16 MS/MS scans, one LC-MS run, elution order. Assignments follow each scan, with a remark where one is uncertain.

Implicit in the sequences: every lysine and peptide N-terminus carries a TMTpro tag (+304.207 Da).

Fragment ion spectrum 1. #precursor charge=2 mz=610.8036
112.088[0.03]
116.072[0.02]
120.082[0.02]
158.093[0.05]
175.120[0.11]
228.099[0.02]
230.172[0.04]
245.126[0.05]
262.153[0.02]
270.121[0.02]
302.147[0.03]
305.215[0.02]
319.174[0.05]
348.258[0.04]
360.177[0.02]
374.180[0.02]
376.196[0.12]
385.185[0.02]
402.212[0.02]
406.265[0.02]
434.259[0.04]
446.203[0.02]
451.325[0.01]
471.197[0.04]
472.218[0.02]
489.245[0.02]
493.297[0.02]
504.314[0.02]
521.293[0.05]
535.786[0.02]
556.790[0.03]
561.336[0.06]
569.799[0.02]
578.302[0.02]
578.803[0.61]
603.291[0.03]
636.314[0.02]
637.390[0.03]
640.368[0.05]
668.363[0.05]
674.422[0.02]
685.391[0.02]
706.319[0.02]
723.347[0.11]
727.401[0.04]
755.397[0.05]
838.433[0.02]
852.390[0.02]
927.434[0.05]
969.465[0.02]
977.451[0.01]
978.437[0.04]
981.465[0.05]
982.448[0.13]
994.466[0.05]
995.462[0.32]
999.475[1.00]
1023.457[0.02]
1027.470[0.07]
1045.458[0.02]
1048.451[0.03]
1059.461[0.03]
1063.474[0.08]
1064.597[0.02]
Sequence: ESFSM(+15.99)GSR
Match probability: 90%
Competing matches: n/a
Organism: Mus musculus | Order not shown by the fragments: none
Identified fragments: y1 (175.120), y2 (262.153), y3 (319.174), b1 (434.259), b2 (521.293), b3 (668.363), b4 (755.397), y1-NH3 (158.093), y2-NH3 (245.126), y3-NH3 (302.147), y4-CH4SO (402.212), y5-CH4SO (489.245), y6-CH4SO (636.314), y7-CH4SO (723.347), b5-CH4SO (838.433), a1 (406.265), a2 (493.297), a3 (640.368), a4 (727.401), precursor-CH4SO^2+ (578.803), imm R-NH3 (112.088), imm F (120.082), cleaved tag (305.215)

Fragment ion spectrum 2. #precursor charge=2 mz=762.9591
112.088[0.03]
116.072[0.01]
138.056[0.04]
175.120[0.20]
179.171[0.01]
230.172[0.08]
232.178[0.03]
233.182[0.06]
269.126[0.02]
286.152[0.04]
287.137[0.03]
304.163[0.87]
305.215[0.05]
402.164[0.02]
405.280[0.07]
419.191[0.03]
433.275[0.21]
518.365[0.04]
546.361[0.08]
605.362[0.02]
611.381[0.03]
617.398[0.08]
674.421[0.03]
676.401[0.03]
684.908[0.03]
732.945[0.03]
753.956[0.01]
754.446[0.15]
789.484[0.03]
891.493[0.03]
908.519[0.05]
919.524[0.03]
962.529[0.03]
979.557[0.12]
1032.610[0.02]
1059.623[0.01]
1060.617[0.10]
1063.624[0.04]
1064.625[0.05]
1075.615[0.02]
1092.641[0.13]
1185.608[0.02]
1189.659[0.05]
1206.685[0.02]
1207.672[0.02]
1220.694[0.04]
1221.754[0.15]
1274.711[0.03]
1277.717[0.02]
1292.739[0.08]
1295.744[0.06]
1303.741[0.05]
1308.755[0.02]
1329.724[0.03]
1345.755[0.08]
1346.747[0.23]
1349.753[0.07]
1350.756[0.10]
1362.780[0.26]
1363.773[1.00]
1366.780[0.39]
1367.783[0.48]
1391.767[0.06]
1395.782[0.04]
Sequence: QIAGKDER
Match probability: 99%
Competing matches: n/a
Organism: Mus musculus | Order not shown by the fragments: none
Identified fragments: y1 (175.120), y2 (304.163), y3 (419.191), y5 (908.519), y6 (979.557), y7 (1092.641), b1 (433.275), b2 (546.361), b3 (617.398), b4 (674.421), b6 (1221.754), b6^2+ (611.381), y2-H2O (286.152), y2-NH3 (287.137), y3-NH3 (402.164), y5-NH3 (891.493), y6-NH3 (962.529), y7-NH3 (1075.615), a1 (405.280), a2 (518.365), precursor-H2O^2+ (753.956), precursor-NH3^2+ (754.446), internal GKD (605.362), internal AGKD (676.401), imm R-NH3 (112.088), cleaved tag (305.215)

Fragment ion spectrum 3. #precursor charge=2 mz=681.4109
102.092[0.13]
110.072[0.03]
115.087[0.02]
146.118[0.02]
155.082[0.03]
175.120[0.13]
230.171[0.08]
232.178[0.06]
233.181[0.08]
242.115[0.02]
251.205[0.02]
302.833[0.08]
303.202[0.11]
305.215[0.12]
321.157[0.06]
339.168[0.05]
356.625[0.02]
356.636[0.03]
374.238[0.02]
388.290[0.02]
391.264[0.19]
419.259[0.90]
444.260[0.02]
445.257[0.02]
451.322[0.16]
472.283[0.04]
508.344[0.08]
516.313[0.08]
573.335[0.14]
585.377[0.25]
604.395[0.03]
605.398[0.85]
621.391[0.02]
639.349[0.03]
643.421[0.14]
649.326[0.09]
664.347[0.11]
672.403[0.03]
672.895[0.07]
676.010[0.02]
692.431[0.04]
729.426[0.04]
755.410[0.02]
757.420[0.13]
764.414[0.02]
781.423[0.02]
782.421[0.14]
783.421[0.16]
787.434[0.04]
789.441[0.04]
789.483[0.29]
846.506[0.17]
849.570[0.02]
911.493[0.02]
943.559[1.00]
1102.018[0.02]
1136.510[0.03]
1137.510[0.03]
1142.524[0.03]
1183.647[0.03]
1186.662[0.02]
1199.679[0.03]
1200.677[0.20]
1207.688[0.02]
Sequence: NPGPSPGK
Match probability: 99%
Competing matches: n/a
Organism: Mus musculus | Order not shown by the fragments: none
Identified fragments: y1 (451.322), y2 (508.344), y3 (605.398), y4 (692.431), y5 (789.483), y6 (846.506), y7 (943.559), y7^2+ (472.283), b1 (419.259), b2 (516.313), b3 (573.335), b5 (757.420), b7 (911.493), a1 (391.264), a5 (729.426), precursor-H2O^2+ (672.403), precursor-NH3^2+ (672.895), internal PG (155.082), internal GPS (242.115), internal PGPS (339.168), cleaved tag (305.215)

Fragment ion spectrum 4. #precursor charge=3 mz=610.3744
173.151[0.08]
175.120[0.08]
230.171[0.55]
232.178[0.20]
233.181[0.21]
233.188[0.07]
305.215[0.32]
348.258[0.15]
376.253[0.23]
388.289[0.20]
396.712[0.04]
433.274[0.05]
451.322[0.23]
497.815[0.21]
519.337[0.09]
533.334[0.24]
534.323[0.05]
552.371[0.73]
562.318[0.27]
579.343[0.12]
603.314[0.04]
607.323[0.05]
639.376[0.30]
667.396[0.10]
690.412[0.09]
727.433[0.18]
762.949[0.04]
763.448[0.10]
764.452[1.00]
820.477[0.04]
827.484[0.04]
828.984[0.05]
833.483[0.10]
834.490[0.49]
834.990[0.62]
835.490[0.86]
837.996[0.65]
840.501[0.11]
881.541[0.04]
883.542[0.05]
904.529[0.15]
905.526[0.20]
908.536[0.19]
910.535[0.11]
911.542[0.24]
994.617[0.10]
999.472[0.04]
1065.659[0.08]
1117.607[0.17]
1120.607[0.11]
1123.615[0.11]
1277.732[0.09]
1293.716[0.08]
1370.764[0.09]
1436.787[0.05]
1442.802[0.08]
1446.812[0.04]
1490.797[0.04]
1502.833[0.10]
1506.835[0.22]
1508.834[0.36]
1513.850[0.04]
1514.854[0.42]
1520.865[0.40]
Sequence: AGEKAPDTK
Match probability: 99%
Competing matches: n/a
Organism: Mus musculus | Order not shown by the fragments: none
Identified fragments: y1 (451.322), y2 (552.371), y3 (667.396), y4 (764.452), y5 (835.490), y8^2+ (727.433), b1 (376.253), b2 (433.274), b3 (562.318), b4 (994.617), b4^2+ (497.815), b5 (1065.659), b5^2+ (533.334), b7 (1277.732), b7^2+ (639.376), y7-NH3^2+ (690.412), a1 (348.258), a3 (534.323), cleaved tag (305.215)

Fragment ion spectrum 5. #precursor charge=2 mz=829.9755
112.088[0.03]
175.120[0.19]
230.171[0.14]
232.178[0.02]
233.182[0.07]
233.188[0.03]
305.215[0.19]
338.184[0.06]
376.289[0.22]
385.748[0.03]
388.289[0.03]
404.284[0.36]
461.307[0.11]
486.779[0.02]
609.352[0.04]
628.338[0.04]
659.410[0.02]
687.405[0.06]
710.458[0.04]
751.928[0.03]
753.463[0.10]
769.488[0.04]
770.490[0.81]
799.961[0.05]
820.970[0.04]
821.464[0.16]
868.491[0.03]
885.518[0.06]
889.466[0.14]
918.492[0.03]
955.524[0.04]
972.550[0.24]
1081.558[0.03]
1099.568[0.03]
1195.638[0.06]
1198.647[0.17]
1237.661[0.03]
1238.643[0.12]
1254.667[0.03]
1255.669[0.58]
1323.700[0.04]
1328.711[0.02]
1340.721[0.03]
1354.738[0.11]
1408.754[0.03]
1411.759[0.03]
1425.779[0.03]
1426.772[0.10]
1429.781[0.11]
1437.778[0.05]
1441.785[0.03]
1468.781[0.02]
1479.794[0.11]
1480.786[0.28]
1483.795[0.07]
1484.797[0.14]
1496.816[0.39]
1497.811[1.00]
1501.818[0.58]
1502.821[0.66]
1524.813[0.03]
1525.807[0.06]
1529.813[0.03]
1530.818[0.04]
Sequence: VGPESDKYR
Match probability: 99%
Competing matches: n/a
Organism: Mus musculus | Order not shown by the fragments: P3-E4
Identified fragments: y1 (175.120), y2 (338.184), y3 (770.490), y4 (885.518), y5 (972.550), y5^2+ (486.779), y7 (1198.647), y8 (1255.669), y8^2+ (628.338), b1 (404.284), b2 (461.307), b4 (687.405), b6 (889.466), y3-NH3 (753.463), y4-NH3 (868.491), y5-NH3 (955.524), y8-H2O (1237.661), y8-NH3 (1238.643), a1 (376.289), a4 (659.410), precursor-H2O^2+ (820.970), precursor-NH3^2+ (821.464), imm R-NH3 (112.088), cleaved tag (305.215)

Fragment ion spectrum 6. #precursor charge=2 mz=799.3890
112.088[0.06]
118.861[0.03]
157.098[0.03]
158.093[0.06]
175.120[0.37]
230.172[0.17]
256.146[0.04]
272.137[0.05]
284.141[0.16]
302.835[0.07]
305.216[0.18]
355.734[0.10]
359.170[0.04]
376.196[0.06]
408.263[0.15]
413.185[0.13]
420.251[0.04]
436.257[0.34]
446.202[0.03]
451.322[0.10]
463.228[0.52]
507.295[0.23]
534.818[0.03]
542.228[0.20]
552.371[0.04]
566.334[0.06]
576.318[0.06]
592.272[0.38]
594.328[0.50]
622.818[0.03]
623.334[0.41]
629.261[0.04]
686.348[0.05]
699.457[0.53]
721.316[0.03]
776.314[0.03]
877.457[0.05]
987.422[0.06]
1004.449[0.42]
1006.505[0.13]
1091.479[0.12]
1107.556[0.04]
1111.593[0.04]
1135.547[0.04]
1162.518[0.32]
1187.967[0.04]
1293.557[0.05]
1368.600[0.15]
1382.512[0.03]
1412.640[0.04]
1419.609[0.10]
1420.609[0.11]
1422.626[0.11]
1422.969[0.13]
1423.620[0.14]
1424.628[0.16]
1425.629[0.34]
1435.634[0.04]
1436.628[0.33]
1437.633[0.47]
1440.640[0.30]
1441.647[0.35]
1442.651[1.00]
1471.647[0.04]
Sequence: MASPWEESSNR
Match probability: 99%
Competing matches: n/a
Organism: Mus musculus | Order not shown by the fragments: P4-W5, S9-N10
Identified fragments: y1 (175.120), y3 (376.196), y4 (463.228), y5 (592.272), y6 (721.316), y8 (1004.449), y9 (1091.479), y10 (1162.518), b1 (436.257), b2 (507.295), b3 (594.328), b5 (877.457), b6 (1006.505), b7 (1135.547), y1-NH3 (158.093), y2-NH3 (272.137), y3-NH3 (359.170), y4-NH3 (446.202), y8-NH3 (987.422), b3-H2O (576.318), a1 (408.263), a3 (566.334), a7 (1107.556), internal PWE (413.185), internal PWEE (542.228), internal PWEES (629.261), imm R-NH3 (112.088), cleaved tag (305.216)

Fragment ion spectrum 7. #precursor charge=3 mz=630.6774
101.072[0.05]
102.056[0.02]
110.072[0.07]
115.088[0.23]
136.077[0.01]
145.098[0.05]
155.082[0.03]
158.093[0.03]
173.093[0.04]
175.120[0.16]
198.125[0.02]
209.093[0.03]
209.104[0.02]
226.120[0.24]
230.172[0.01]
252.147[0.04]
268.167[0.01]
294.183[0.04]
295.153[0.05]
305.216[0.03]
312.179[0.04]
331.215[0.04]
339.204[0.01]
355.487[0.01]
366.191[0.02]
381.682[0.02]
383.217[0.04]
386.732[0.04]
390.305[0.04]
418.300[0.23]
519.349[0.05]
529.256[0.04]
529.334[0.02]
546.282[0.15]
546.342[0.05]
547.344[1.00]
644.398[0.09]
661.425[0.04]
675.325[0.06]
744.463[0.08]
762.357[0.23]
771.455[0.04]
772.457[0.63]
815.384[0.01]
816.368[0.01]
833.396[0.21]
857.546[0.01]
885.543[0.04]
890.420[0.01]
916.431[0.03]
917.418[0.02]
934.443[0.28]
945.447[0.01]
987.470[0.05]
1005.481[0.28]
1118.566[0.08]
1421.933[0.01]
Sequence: LEPQIATASEYAHR
Match probability: 99%
Competing matches: n/a
Organism: Mus musculus | Order not shown by the fragments: none
Identified fragments: y1 (175.120), y2 (312.179), y3 (383.217), y4 (546.282), y5 (675.325), y6 (762.357), y6^2+ (381.682), y7 (833.396), y8 (934.443), y9 (1005.481), y10 (1118.566), b1 (418.300), b2 (547.344), b3 (644.398), b4 (772.457), b5 (885.543), y1-NH3 (158.093), y2-NH3 (295.153), y3-NH3 (366.191), y4-NH3 (529.256), y7-H2O (815.384), y7-NH3 (816.368), y8-H2O (916.431), y8-NH3 (917.418), y9-H2O (987.470), b2-H2O (529.334), a1 (390.305), a2 (519.349), a4 (744.463), a5 (857.546), internal AT-CO (145.098), internal AT-H2O (155.082), internal AT (173.093), internal PQ-CO (198.125), internal AH (209.104), internal PQ (226.120), internal PQI (339.204), imm Q (101.072), imm E (102.056), imm H (110.072), imm Y (136.077), cleaved tag (305.216)

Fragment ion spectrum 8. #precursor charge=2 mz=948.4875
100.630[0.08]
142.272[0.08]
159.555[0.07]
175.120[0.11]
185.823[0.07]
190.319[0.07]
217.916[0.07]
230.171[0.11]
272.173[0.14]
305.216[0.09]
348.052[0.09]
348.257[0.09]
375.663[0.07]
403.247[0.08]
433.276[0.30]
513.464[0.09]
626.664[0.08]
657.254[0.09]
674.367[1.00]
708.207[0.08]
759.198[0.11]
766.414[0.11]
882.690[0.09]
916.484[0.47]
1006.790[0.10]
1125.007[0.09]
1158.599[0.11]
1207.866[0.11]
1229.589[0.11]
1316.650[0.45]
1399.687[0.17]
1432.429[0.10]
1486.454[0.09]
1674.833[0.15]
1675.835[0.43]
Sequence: QM(+15.99)PSESLEPAFSPR
Match probability: 90%
Competing matches: n/a
Organism: Mus musculus | Order not shown by the fragments: P3-E8, P9-S12
Identified fragments: y1 (175.120), y2 (272.173), y6 (674.367), y12 (1316.650), b1 (433.276), y13-CH4SO (1399.687), b8-CH4SO (1158.599), precursor-CH4SO^2+ (916.484), cleaved tag (305.216)

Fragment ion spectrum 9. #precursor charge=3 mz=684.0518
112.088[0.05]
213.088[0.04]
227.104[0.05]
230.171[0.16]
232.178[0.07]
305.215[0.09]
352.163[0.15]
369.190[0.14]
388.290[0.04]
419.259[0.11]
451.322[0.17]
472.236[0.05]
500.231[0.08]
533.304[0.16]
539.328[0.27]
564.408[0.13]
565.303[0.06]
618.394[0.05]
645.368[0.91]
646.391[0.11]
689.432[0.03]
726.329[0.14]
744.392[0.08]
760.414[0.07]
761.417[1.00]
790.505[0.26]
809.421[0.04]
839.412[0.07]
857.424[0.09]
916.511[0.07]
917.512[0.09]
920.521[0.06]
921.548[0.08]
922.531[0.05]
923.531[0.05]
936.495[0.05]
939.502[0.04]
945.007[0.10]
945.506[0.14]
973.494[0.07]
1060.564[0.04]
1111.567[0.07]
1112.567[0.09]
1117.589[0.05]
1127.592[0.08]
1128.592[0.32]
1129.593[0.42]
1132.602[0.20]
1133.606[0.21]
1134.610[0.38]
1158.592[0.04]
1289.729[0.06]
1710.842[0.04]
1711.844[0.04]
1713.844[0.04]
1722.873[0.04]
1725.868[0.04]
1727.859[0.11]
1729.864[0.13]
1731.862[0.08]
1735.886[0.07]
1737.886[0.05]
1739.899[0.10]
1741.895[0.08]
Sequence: NNLDPDRMPEIK
Match probability: 99%
Competing matches: n/a
Organism: Mus musculus | Order not shown by the fragments: P5-D6, P9-E10
Identified fragments: y1 (451.322), y2 (564.408), y4 (790.505), y5 (921.548), y6^2+ (539.328), y8 (1289.729), y8^2+ (645.368), b1 (419.259), b2 (533.304), b3 (646.391), b4 (761.417), b6 (973.494), b7 (1129.593), b7^2+ (565.303), b4-NH3 (744.392), b7-NH3 (1112.567), a3 (618.394), a6 (945.506), internal DP (213.088), internal PE (227.104), internal PDR (369.190), internal PDRM (500.231), internal PDRMPE (726.329), imm R-NH3 (112.088), cleaved tag (305.215)

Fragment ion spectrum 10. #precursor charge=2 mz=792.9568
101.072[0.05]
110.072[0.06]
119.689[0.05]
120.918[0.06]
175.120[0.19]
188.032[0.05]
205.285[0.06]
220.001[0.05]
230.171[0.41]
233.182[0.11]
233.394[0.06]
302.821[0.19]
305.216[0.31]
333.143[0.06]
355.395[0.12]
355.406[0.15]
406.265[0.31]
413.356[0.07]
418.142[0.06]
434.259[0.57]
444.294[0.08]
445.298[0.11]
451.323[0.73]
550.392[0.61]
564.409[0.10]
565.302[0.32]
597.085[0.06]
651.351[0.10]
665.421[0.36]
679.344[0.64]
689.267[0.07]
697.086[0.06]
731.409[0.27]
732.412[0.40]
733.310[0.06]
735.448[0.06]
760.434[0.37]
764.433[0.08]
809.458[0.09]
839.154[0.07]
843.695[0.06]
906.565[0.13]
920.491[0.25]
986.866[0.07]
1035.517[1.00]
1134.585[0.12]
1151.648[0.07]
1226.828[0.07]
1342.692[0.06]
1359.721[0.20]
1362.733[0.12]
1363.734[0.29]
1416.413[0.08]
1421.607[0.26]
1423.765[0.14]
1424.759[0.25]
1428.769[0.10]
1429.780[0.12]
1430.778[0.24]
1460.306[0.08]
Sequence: EMNLQDVK
Match probability: 99%
Competing matches: n/a
Organism: Mus musculus | Order not shown by the fragments: L4-Q5
Identified fragments: y1 (451.323), y2 (550.392), y3 (665.421), y5 (906.565), y7 (1151.648), b1 (434.259), b2 (565.302), b3 (679.344), b5 (920.491), b6 (1035.517), b7 (1134.585), a1 (406.265), a3 (651.351), imm Q (101.072), cleaved tag (305.216)

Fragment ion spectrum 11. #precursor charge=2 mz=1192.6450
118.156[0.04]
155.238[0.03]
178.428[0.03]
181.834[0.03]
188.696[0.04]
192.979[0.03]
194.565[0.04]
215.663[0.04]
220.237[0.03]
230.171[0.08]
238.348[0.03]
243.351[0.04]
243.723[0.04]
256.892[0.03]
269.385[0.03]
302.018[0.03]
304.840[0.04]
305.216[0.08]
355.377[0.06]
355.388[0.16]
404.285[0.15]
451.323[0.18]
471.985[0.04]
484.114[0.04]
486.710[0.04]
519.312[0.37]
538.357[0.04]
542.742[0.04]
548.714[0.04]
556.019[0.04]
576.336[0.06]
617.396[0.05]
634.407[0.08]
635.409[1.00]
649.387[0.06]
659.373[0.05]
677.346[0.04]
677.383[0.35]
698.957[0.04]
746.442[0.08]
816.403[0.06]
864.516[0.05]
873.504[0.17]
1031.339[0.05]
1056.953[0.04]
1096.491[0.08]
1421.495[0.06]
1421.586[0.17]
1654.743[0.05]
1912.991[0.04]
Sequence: VDGTPVTQGMETTQPSK
Match probability: 99%
Competing matches: n/a
Order not shown by the fragments: P5-V6, T7-T12, T13-Q14
Identified fragments: y1 (451.323), y2 (538.357), y3 (635.409), y5 (864.516), b1 (404.285), b2 (519.312), b3 (576.336), b4 (677.383), b6 (873.504), y3-H2O (617.396), y4-NH3 (746.442), b4-H2O (659.373), a4 (649.387), cleaved tag (305.216)

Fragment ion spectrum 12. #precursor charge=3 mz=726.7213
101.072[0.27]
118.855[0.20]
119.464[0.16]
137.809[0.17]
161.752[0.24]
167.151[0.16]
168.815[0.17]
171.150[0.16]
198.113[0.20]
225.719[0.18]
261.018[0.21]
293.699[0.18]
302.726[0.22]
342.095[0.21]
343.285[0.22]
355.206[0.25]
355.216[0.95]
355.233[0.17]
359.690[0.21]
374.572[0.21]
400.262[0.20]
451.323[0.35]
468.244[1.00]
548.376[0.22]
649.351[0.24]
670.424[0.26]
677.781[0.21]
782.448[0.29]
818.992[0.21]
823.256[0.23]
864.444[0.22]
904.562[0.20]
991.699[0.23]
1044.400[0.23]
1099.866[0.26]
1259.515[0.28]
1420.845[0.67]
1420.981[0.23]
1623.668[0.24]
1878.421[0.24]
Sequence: GTDASQAAQYVAMEK
Match probability: 90%
Competing matches: n/a
Order not shown by the fragments: G1-A4, S5-Q6, A7-V11, A12-E14
Identified fragments: y1 (451.323), y4 (782.448), b4 (649.351), b6 (864.444), imm Q (101.072)

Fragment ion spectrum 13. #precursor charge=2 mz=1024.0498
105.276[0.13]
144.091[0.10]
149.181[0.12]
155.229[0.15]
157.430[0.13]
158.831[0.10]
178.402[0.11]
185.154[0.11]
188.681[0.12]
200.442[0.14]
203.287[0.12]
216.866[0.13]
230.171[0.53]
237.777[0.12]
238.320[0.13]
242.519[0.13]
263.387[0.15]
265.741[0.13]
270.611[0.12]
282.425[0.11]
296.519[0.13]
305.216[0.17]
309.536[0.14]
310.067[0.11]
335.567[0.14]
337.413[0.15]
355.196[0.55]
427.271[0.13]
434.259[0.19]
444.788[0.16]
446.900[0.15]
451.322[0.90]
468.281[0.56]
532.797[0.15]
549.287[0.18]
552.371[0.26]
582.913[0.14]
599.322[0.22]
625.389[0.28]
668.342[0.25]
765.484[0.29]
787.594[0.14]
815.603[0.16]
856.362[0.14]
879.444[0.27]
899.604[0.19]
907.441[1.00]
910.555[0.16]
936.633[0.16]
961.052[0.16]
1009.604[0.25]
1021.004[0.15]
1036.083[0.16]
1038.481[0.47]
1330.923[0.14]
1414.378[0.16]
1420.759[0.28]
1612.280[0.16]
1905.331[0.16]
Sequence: EDTQEMPFNVTK
Match probability: 90%
Competing matches: n/a
Organism: Mus musculus | Order not shown by the fragments: T3-E5, P7-F8, N9-V10
Identified fragments: y1 (451.322), y2 (552.371), y4 (765.484), y6 (1009.604), b1 (434.259), b2 (549.287), b5 (907.441), b6 (1038.481), a5 (879.444), cleaved tag (305.216)

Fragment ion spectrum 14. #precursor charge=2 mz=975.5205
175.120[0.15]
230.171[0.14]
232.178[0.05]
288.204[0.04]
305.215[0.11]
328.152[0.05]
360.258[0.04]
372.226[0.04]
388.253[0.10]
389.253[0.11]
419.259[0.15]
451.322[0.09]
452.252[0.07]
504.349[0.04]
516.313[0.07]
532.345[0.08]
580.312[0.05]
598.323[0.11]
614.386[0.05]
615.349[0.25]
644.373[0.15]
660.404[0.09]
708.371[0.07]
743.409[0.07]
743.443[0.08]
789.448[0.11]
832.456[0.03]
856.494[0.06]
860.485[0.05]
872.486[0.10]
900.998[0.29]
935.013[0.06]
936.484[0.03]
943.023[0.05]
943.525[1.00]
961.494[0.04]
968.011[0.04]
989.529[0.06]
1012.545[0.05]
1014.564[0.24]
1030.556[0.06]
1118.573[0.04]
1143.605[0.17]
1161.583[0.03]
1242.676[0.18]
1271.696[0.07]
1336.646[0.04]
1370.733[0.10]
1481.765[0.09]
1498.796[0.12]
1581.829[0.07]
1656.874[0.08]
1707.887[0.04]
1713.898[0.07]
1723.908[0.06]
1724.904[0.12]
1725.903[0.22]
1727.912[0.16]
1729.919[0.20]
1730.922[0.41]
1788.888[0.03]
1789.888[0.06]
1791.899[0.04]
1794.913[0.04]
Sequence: M(+15.99)QQVEASLQPETLR
Match probability: 99%
Competing matches: n/a
Order not shown by the fragments: P10-E11
Identified fragments: y1 (175.120), y2 (288.204), y3 (389.253), y5 (615.349), y6 (743.409), y7 (856.494), y8 (943.525), y9 (1014.564), y10 (1143.605), y11 (1242.676), y12 (1370.733), y13 (1498.796), b1 (452.252), b2 (580.312), b3 (708.371), b5 (936.484), y3-NH3 (372.226), y5-NH3 (598.323), y13-NH3 (1481.765), b2-CH4SO (516.313), b3-CH4SO (644.373), b4-CH4SO (743.443), b5-CH4SO (872.486), b7-CH4SO (1030.556), b9-CH4SO (1271.696), internal PET (328.152), cleaved tag (305.215)

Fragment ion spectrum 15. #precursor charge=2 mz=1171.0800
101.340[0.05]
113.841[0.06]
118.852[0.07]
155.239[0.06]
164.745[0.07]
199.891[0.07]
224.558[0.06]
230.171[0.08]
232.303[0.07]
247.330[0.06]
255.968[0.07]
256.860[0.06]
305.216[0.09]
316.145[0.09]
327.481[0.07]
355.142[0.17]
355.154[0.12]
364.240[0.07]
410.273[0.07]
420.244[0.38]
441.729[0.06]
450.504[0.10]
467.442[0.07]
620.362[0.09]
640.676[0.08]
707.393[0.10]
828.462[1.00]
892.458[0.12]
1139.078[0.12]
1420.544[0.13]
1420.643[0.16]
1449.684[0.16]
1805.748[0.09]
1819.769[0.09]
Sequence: DLSSWGGPETDPASTM(+15.99)TLR
Match probability: 60%
Competing matches: n/a
Identified fragments: y8 (892.458), b1 (420.244), b3 (620.362), b4 (707.393), b11 (1449.684), y8-CH4SO (828.462), precursor-CH4SO^2+ (1139.078), cleaved tag (305.216)

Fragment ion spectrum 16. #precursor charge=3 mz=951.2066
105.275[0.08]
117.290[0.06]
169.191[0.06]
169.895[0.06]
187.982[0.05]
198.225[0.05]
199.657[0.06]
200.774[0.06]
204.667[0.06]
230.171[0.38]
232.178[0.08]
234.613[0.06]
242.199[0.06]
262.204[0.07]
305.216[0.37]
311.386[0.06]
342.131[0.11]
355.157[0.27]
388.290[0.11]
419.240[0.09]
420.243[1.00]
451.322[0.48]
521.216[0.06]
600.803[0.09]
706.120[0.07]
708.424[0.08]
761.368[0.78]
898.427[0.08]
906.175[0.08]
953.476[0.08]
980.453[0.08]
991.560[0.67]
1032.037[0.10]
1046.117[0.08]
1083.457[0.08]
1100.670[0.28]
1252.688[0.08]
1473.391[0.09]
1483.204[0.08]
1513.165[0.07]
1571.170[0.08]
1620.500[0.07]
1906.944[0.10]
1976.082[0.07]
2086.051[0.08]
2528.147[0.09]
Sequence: DPEDPSAVALKEPWQEK
Match probability: 90%
Competing matches: n/a
Organism: Mus musculus | Order not shown by the fragments: P2-D4, P5-E12, P13-W14, Q15-E16
Identified fragments: y1 (451.322), y3 (708.424), y5 (991.560), y13^2+ (1046.117), b1 (420.243), b4 (761.368), internal PED (342.131), cleaved tag (305.216)

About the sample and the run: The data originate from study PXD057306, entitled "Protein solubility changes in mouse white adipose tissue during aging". organism=Mus musculus. Tissue fractions run on short SDS gels, in-gel trypsin digestion, 18-plex TMT labeling, pooling, basic pH reverse phase fractionation; nano C18 90 min gradient, Q Exactive HF data-dependent HCD MS/MS. Digestion of the proteins employed trypsin. Instrument used: Q Exactive HF. Fragmentation used: HCD.